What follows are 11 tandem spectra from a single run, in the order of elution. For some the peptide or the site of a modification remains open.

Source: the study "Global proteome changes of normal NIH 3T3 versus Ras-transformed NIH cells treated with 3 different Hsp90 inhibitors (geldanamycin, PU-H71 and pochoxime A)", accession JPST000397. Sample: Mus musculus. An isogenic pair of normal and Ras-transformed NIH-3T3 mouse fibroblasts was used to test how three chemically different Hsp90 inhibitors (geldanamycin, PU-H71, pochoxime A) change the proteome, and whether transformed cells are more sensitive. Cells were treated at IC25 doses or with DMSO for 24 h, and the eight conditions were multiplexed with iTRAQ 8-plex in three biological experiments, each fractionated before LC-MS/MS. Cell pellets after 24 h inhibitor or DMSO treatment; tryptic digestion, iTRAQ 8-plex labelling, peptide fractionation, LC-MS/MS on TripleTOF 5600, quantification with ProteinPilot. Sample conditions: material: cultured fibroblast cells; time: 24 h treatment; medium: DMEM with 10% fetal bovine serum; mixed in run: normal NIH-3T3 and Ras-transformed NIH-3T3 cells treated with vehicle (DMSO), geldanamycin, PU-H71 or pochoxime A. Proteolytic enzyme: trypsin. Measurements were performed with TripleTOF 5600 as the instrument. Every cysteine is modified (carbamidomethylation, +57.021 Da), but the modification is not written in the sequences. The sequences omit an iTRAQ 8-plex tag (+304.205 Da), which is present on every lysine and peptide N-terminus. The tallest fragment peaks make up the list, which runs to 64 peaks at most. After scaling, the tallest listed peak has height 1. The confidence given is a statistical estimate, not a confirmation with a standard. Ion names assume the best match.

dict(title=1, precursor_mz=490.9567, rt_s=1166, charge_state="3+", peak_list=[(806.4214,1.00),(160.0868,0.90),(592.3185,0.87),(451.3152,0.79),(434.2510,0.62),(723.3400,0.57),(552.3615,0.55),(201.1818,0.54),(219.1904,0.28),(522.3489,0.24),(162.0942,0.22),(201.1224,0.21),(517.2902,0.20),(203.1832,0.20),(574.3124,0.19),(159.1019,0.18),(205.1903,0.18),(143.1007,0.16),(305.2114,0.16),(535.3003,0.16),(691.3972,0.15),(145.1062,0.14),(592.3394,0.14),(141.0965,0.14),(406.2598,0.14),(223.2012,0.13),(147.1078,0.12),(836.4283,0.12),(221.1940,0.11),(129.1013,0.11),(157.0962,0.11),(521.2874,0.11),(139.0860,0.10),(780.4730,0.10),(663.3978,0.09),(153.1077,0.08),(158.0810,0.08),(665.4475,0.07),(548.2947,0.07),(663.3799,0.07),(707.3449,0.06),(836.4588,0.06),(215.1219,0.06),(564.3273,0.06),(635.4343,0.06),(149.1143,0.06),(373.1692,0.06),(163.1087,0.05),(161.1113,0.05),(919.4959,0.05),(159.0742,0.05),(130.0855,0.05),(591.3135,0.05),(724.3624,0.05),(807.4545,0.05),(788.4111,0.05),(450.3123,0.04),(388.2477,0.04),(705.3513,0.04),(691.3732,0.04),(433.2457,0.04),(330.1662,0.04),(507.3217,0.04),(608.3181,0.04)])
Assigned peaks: {"y1": 451.3152, "y2": 552.3615, "y3": 665.4475, "y4": 780.4730, "b1": 434.2510, "b2": 535.3003, "b3": 592.3185, "b4": 691.3972, "b5": 806.4214, "b6": 919.4959, "b2-H2O": 517.2902, "b3-H2O": 574.3124, "b5-H2O": 788.4111, "a1": 406.2598, "a3": 564.3273, "a4": 663.3978, "internal GV-CO": 129.1013, "internal GV": 157.0962, "internal TG": 159.0742, "internal DLT": 330.1662, "internal TGVD": 373.1692, "whole tag": 305.2114}
Top candidate: ETGVDLTK (0.99)
Mods: only the fixed ones; Precursor mass error: -4.6 ppm

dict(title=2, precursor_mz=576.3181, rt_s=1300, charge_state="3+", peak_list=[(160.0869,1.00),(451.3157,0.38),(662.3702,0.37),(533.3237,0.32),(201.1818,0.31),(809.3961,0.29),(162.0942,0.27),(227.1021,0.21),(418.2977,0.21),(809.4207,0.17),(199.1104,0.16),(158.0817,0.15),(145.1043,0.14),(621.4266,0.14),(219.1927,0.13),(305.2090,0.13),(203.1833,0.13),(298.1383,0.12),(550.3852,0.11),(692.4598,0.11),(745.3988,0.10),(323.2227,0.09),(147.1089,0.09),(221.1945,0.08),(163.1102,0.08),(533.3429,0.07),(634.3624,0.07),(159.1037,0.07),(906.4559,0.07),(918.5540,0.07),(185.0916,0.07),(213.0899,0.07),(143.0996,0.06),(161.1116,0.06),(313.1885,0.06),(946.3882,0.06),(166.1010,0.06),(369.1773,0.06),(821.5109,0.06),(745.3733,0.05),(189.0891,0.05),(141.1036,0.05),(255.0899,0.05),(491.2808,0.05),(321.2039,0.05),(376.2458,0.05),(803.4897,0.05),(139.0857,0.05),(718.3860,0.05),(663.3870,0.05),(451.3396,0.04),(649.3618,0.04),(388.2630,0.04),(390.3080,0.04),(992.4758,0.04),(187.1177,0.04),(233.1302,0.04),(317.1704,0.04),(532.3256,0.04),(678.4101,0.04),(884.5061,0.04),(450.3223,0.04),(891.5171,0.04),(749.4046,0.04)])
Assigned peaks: {"y1": 451.3157, "y2": 550.3852, "y3": 621.4266, "y4": 692.4598, "y5": 821.5109, "y6": 918.5540, "b1": 418.2977, "b2": 533.3237, "b3": 662.3702, "b4": 809.3961, "b5": 906.4559, "y5-H2O": 803.4897, "b4-CH4SO": 745.3988, "a1": 390.3080, "a3": 634.3624, "internal PEA": 298.1383, "internal PEAA": 369.1773}
Top candidate: IDEM[Oxidation]PEAAVK (0.99)
Mods: oxidation on M4; Precursor mass error: -6.2 ppm

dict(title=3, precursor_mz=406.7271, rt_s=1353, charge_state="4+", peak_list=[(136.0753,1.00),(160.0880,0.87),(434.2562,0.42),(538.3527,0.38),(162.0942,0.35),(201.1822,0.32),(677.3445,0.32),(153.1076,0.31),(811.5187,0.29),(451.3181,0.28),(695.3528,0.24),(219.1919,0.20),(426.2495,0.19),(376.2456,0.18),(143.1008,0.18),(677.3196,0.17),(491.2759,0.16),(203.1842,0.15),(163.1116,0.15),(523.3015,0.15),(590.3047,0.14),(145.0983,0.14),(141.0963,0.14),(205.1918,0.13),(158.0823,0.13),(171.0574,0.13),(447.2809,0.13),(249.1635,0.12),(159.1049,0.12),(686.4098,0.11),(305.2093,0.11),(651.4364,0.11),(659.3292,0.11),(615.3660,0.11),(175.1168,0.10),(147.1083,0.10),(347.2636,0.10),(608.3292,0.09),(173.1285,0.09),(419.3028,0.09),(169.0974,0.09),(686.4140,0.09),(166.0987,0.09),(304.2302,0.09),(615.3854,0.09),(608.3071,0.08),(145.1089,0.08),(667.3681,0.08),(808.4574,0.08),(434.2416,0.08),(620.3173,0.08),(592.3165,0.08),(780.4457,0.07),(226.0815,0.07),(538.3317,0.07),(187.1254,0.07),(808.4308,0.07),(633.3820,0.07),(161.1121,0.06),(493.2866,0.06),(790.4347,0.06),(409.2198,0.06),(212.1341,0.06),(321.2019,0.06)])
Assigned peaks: {"y1": 175.1168, "y4": 426.2495, "y5": 523.3015, "b1": 376.2456, "b2": 447.2809, "b4": 615.3854, "b5": 686.4140, "y4-NH3": 409.2198}
Top candidate: AAPAAAAAMAPPGPR (0.90)
Mods: only the fixed ones; Precursor mass error: -4.7 ppm

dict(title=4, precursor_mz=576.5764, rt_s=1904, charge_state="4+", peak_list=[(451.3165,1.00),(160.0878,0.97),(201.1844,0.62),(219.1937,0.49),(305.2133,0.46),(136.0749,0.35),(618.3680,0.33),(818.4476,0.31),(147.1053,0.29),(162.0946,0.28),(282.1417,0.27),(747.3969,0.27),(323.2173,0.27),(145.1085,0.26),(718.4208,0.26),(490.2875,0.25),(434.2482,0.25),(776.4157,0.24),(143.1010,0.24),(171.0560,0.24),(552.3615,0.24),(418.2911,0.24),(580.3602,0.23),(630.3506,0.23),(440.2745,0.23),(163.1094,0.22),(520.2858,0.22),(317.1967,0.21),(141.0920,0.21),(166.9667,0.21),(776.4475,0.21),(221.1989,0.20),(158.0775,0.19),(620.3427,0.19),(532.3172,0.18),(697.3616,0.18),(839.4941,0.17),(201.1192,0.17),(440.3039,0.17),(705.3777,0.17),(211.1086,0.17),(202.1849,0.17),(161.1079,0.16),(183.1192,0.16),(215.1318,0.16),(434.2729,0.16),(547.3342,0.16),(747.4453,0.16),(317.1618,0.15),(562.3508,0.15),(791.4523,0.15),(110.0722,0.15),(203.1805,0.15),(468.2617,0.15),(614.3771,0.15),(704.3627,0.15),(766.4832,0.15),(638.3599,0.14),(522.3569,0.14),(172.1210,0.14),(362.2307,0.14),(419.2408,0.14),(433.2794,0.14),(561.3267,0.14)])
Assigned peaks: {"y1": 451.3165, "y2": 614.3771, "b1": 362.2307, "b2": 490.2875, "b3": 561.3267, "b5": 776.4157, "b4-H2O": 630.3506, "imm Y": 136.0749, "whole tag": 305.2133}
Top candidate: GQASQITASSLVQNYK (0.60)

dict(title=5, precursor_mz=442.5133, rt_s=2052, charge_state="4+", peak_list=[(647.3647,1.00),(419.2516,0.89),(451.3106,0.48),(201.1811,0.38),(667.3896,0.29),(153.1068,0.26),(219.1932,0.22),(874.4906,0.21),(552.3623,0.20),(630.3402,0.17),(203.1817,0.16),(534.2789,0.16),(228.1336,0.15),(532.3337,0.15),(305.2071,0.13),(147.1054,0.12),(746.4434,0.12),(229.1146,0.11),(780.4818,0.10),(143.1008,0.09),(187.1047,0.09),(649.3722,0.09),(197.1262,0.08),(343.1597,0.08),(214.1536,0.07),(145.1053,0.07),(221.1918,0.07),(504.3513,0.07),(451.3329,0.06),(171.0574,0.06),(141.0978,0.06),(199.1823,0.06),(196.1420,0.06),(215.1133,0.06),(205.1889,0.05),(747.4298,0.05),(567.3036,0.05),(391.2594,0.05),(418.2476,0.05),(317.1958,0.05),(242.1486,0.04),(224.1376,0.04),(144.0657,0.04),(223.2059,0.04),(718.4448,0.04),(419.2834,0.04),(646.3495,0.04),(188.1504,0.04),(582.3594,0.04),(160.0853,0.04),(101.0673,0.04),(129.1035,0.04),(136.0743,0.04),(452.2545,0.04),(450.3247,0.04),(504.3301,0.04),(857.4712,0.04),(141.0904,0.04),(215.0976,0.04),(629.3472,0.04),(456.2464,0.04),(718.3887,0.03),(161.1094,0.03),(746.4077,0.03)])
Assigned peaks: {"y1": 451.3106, "y2": 552.3623, "y3": 667.3896, "y4": 780.4818, "b1": 419.2516, "b2": 532.3337, "b3": 647.3647, "b4": 746.4434, "b5": 874.4906, "y3-H2O": 649.3722, "b3-H2O": 629.3472, "b3-NH3": 630.3402, "b5-NH3": 857.4712, "a1": 391.2594, "a2": 504.3513, "internal QL-CO": 214.1536, "internal VQ": 228.1336, "internal QL": 242.1486, "internal DVQ": 343.1597, "internal LDVQ": 456.2464}
Top candidate: NLDVQLLDTK (0.99)
Mods: only the fixed ones; Precursor mass error: -8.9 ppm

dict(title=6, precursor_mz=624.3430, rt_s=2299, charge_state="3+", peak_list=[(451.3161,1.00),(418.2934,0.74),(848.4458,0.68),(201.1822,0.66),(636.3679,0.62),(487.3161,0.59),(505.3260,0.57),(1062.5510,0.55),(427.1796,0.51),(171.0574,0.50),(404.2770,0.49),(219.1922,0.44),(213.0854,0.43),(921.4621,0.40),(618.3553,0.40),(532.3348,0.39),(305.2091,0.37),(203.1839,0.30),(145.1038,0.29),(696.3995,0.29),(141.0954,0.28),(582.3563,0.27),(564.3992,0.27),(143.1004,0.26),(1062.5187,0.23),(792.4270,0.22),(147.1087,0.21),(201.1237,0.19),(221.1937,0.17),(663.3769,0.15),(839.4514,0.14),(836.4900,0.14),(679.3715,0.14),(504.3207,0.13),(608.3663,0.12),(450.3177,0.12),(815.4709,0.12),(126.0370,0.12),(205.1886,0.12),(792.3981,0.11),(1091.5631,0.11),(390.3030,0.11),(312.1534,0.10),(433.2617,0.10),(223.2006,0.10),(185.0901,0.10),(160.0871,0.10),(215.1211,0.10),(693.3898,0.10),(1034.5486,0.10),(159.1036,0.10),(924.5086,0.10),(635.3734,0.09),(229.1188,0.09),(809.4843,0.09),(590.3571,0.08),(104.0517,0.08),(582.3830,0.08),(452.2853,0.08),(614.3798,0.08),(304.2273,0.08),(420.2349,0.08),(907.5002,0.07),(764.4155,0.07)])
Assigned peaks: {"y1": 451.3161, "y2": 582.3563, "y3": 696.3995, "y4": 809.4843, "y5": 924.5086, "b1": 418.2934, "b2": 505.3260, "b3": 636.3679, "b5": 848.4458, "y3-NH3": 679.3715, "b2-H2O": 487.3161, "b3-H2O": 618.3553, "a1": 390.3030, "a3": 608.3663, "internal PD-CO": 185.0901, "internal DL-CO": 201.1237, "internal PD": 213.0854, "internal DL": 229.1188, "internal PDV": 312.1534, "internal PDVD": 427.1796, "imm M": 104.0517, "whole tag": 305.2091}
Top candidate: ISMPDVDLNMK (0.99)
Mods: only the fixed ones; Precursor mass error: -4.4 ppm

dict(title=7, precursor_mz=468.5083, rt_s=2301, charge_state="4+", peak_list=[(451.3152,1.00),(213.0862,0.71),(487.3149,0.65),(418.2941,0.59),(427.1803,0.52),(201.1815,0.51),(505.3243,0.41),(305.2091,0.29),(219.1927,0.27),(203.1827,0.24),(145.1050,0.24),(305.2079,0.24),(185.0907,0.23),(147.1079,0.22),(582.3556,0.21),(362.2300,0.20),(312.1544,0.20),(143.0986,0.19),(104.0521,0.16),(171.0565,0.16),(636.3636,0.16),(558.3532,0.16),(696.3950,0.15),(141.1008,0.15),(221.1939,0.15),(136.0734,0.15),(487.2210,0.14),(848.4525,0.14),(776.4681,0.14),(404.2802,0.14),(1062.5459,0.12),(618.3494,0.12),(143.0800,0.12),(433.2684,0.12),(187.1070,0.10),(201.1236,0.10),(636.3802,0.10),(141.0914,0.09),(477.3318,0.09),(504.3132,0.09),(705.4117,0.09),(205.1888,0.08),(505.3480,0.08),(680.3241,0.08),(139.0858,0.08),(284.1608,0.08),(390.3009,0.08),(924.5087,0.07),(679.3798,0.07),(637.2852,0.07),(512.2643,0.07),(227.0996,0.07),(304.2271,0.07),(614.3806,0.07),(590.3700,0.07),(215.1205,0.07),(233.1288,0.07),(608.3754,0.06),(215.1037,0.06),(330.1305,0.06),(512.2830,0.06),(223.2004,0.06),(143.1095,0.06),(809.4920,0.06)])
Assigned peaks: {"y1": 451.3152, "y2": 582.3556, "y3": 696.3950, "y4": 809.4920, "y5": 924.5087, "y6²⁺": 512.2830, "b1": 418.2941, "b2": 505.3243, "b3": 636.3636, "b5": 848.4525, "b7": 1062.5459, "y3-NH3": 679.3798, "b2-H2O": 487.3149, "b3-H2O": 618.3494, "a1": 390.3009, "a2": 477.3318, "a3": 608.3754, "internal PDV": 312.1544, "internal DVD": 330.1305, "internal PDVD": 427.1803, "imm M": 104.0521, "whole tag": 305.2091}
Top candidate: ISMPDVDLNMK (0.99)
Mods: only the fixed ones; Precursor mass error: -6.0 ppm

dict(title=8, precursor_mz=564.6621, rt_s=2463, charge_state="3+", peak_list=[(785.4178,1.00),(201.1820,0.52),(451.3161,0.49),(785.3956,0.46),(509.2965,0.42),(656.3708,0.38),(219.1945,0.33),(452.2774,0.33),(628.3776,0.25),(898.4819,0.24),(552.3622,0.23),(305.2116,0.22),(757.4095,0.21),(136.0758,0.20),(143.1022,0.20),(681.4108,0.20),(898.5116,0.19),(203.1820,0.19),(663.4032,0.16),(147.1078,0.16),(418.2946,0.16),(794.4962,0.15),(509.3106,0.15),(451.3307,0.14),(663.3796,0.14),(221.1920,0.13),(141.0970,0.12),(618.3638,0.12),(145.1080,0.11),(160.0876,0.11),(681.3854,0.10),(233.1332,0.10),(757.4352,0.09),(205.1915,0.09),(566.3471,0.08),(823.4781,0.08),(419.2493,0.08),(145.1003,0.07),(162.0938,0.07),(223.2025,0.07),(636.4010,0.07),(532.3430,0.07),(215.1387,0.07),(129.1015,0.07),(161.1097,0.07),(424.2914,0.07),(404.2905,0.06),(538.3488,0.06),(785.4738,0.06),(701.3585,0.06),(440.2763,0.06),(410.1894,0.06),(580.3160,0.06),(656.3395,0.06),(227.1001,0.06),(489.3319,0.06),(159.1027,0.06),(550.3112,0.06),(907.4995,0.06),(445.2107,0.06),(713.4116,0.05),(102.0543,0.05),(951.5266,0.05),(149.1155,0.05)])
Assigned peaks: {"y1": 451.3161, "y2": 552.3622, "y3": 681.4108, "y4": 794.4962, "b1": 452.2774, "b2": 509.2965, "b3": 656.3708, "b4": 785.4178, "b5": 898.5116, "y3-H2O": 663.4032, "a1": 424.2914, "a3": 628.3776, "imm E": 102.0543, "whole tag": 305.2116}
Top candidate: FGFEIIETK (0.98)
Mods: only the fixed ones; Precursor mass error: -6.5 ppm

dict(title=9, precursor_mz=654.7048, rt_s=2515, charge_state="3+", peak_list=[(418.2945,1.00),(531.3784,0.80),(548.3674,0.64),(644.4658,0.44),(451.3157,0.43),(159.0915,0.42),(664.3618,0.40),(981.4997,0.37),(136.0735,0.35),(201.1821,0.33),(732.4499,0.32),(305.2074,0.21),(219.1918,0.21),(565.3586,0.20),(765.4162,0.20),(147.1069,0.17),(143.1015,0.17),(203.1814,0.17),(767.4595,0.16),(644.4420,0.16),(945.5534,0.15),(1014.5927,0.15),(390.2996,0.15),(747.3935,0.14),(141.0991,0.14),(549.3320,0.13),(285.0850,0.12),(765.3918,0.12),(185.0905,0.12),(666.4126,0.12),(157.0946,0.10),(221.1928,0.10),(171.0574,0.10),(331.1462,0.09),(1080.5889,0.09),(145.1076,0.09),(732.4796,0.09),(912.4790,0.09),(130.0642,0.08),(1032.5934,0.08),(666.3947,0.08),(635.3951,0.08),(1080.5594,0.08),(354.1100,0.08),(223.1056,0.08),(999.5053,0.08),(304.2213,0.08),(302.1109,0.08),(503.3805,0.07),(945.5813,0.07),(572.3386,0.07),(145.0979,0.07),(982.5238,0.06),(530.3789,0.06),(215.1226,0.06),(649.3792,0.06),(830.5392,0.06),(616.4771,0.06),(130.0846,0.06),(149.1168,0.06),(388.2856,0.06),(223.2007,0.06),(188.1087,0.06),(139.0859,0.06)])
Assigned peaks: {"y1": 451.3157, "y2": 565.3586, "y3": 666.4126, "y4": 767.4595, "b1": 418.2945, "b2": 531.3784, "b3": 644.4658, "b4": 830.5392, "b5": 945.5813, "b6": 1032.5934, "y3-NH3": 649.3792, "b6-H2O": 1014.5927, "a1": 390.2996, "a2": 503.3805, "a3": 616.4771, "internal WD": 302.1109, "imm Y": 136.0735, "imm W": 159.0915}
Top candidate: LIIWDSYTTNK (0.99)
Mods: only the fixed ones; Precursor mass error: -8.0 ppm

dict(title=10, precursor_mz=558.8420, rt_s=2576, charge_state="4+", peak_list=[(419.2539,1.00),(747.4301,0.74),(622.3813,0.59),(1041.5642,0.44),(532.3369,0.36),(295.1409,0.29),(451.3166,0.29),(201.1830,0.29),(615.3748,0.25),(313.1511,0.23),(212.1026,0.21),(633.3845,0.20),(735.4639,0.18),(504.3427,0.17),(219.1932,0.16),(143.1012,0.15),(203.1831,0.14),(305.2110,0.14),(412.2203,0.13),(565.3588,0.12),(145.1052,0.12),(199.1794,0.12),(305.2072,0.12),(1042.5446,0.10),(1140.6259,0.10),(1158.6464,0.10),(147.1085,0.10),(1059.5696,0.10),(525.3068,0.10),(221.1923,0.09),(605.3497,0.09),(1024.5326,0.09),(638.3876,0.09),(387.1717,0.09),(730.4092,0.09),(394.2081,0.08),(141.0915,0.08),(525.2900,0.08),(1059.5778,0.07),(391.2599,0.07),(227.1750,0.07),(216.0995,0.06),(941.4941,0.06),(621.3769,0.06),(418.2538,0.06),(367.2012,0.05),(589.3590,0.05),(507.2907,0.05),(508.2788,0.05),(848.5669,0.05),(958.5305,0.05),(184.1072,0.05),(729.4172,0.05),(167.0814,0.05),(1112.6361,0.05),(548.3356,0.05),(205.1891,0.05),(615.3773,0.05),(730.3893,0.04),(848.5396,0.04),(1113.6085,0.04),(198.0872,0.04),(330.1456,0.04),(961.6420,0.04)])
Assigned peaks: {"y1": 451.3166, "y2": 565.3588, "y3": 622.3813, "y4": 735.4639, "y5": 848.5396, "b1": 419.2539, "b2": 532.3369, "b3": 633.3845, "b4": 747.4301, "b6": 958.5305, "b7": 1059.5696, "b8": 1158.6464, "y2-NH3": 548.3356, "y3-NH3": 605.3497, "b3-H2O": 615.3773, "b4-H2O": 729.4172, "b6-NH3": 941.4941, "b7-H2O": 1041.5642, "b7-NH3": 1042.5446, "b8-H2O": 1140.6259, "a1": 391.2599, "a2": 504.3427, "internal NP-CO": 184.1072, "internal II-CO": 199.1794, "internal NP": 212.1026, "internal II": 227.1750, "internal TNP-H2O": 295.1409, "internal TNP": 313.1511, "internal PNTV": 412.2203, "internal PNTVII": 638.3876, "whole tag": 305.2110}
Top candidate: NLTNPNTVIILIGNK (0.99)
Mods: only the fixed ones; Precursor mass error: -3.3 ppm

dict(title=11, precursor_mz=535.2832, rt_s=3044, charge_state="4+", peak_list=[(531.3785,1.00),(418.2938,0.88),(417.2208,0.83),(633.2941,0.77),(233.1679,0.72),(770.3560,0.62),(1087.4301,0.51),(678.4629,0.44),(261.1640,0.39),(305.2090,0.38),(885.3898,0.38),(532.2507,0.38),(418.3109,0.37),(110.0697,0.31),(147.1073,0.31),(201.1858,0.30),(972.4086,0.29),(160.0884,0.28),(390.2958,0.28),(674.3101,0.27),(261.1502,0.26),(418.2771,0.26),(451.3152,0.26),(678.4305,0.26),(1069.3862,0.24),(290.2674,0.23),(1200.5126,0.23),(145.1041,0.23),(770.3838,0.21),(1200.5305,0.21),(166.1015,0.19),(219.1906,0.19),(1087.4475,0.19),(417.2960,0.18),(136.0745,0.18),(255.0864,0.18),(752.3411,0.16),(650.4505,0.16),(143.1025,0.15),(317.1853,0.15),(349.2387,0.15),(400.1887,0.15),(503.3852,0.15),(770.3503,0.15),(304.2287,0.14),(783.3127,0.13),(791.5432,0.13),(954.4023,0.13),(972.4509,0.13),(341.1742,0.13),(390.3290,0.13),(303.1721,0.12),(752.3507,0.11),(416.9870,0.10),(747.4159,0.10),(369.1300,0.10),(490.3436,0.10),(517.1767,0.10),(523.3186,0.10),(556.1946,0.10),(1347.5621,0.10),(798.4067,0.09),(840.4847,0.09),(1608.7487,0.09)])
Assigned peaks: {"y2": 303.1721, "y3": 417.2208, "y4": 532.2507, "y5": 633.2941, "y6": 770.3560, "y7": 885.3898, "y8": 972.4086, "y9": 1087.4475, "y10": 1200.5305, "y11²⁺": 674.3101, "b1": 418.2938, "b2": 531.3785, "b4": 791.5432, "y3-NH3": 400.1887, "y6-H2O": 752.3411, "y8-H2O": 954.4023, "a1": 390.2958, "a2": 503.3852, "a3": 650.4505, "imm H": 110.0697}
Top candidate: ILFIFIDSDHTDNQR (0.99)
Mods: only the fixed ones; Precursor mass error: -3.4 ppm